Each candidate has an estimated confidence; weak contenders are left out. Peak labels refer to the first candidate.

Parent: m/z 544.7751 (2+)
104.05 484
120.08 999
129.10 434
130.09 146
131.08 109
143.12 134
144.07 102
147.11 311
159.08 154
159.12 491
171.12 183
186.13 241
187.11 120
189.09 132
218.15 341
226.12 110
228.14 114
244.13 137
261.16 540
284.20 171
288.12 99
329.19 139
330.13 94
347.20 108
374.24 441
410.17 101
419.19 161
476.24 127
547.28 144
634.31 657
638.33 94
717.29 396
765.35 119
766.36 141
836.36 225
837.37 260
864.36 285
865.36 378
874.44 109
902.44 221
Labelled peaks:
  147.11 y1+ +K
  638.33 y5+
  902.44 y7+ +TY
  187.11 b2+ +SV
  130.09 y1-NH3+
  159.12 a2+
  120.08 imm(F)
Interpretation: SVTYDQTFK (confidence 90%)
PTMs: none; Calculated mass: 1087.5186 Da; Explained intensity: 24%; Bond coverage: 3 of 8; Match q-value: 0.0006; Neutral mass: 1087.536 Da; Order not shown by the fragments: S1-V2, T3-Y4, D5-F8

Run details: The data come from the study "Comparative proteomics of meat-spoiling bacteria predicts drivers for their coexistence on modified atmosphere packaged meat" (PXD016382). Conditions of this sample: material: bacterial cells; medium: meat simulation medium; time: exponential growth phase. Proteolytic enzyme: trypsin. For these measurements the instrument was Q Exactive HF-X and fragmentation was done by HCD.